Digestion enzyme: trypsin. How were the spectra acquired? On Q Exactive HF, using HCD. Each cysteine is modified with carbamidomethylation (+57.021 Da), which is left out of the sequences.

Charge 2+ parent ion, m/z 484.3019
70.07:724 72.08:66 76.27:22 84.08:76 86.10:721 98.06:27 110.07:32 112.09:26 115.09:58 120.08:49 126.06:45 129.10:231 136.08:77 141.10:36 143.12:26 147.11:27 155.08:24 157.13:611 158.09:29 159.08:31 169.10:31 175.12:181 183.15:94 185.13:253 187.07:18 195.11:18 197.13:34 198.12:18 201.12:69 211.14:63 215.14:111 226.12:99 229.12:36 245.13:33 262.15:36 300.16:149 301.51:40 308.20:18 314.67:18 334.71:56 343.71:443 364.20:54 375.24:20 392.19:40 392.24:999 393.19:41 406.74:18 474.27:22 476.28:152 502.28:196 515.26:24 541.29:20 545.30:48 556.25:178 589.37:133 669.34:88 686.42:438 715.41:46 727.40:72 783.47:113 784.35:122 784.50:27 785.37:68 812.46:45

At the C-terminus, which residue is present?
Arginine (R)

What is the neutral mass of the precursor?
Multiplying (m/z − 1.00728) by 2 gives a neutral mass of 966.589 Da.

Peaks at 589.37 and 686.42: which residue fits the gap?
gap=97.05; residue=proline (P); residue mass=97.05

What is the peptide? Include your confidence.
IAPPLTISR [high]

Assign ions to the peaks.
| m/z | ion |
|---|---|
| 175.12 | y1 |
| 262.15 | y2 |
| 375.24 | y3 |
| 476.28 | y4 |
| 589.37 | y5 |
| 686.42 | y6 |
| 343.71 | y6++ |
| 783.47 | y7 |
| 392.24 | y7++ |
| 185.13 | b2 |
| 158.09 | y1-NH3 |
| 245.13 | y2-NH3 |
| 334.71 | y6-H2O++ |
| 157.13 | a2 |
| 141.10 | internal AP-CO |
| 169.10 | internal AP |
| 183.15 | internal PL-CO |
| 195.11 | internal PP |
| 197.13 | internal LT-H2O |
| 201.12 | internal IS |
| 211.14 | internal PL |
| 215.14 | internal LT |
| 70.07 | imm(P) |
| 86.10 | imm(L/I) |
| 112.09 | imm(R-NH3) |

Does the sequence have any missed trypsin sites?
Missed sites: 0.

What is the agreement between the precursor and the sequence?
By calculation the m/z is 484.3004, which means an error of +3.1 ppm.

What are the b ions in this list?
b2.

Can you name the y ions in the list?
y1, y2, y3, y4, y5, y6 and y7.